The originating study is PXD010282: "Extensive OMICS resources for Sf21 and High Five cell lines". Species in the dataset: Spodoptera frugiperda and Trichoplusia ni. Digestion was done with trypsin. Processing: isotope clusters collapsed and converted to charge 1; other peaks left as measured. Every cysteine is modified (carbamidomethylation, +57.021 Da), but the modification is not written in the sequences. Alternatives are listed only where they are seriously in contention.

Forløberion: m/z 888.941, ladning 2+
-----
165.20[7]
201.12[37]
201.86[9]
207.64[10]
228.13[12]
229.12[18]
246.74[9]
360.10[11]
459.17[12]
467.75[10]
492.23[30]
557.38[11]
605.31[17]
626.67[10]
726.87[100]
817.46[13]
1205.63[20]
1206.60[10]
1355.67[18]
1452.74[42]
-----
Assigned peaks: 492.23 -> y_4; 605.31 -> y_5; 817.46 -> y_7; 1205.63 -> y_11; 229.12 -> b_2; 459.17 -> b_4; 201.12 -> a_2; 360.10 -> int(EDD)
Proposed peptide: VEDDLDSSVLVIDETK (strong, 90%)
PTMs: none | Formula: C75H125N17O32 | Monoisotopic mass: 1775.8677 Da | Bonds covered: 6 of 15 | Protein: Titin homolog (LOC113500926, A0A7E5WB68) | Location: 2110-2125 | Taxon: Trichoplusia ni